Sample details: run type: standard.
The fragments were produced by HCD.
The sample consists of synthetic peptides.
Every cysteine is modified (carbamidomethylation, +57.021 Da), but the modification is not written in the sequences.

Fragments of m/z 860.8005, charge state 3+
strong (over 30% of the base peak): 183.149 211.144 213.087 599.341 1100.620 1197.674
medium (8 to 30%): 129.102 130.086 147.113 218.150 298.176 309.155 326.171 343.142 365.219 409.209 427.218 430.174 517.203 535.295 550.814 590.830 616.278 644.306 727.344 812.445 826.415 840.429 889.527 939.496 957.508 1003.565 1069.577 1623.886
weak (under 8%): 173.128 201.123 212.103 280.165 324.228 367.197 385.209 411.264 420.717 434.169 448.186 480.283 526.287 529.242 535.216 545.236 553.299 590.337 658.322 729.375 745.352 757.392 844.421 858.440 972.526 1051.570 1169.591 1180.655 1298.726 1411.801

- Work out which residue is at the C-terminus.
  K (lysine).

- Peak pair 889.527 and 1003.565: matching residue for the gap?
  The distance between the peaks is 114.038, which fits the residue mass of asparagine (N), 114.043.

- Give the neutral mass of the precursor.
  Subtract 1.00728 from the m/z and multiply the result by 3: 2579.380 Da.

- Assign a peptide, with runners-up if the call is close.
  LPISSCVTVPDLTPPNPARSLFAK (0.98)

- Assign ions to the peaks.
  129.102 y1-H2O, 130.086 y1-NH3, 147.113 y1, 183.149 a2, 201.123 y2-NH3, 211.144 b2, 212.103 int. PN, 213.087 int. PD, 218.150 y2, 280.165 int. PIS-H2O, 298.176 int. PIS, 309.155 int. PPN, 324.228 b3, 326.171 int. PDL, 365.219 y3, 385.209 int. PISS, 411.264 b4, 427.218 int. PDLT, 434.169 int. SSCV, 448.186 int. ISSC, 480.283 b5-H2O, 545.236 int. PISSC, 550.814 y10++, 590.337 y11-H2O++, 590.830 y11-NH3++, 599.341 y11++, 644.306 int. PISSCV, 658.322 b6, 757.392 b7, 812.445 y15++, 840.429 b8-H2O, 858.440 b8, 889.527 y8, 939.496 b9-H2O, 957.508 b9, 1003.565 y9, 1100.620 y10, 1169.591 b11, 1180.655 y11-NH3, 1197.674 y11, 1298.726 y12, 1411.801 y13, 1623.886 y15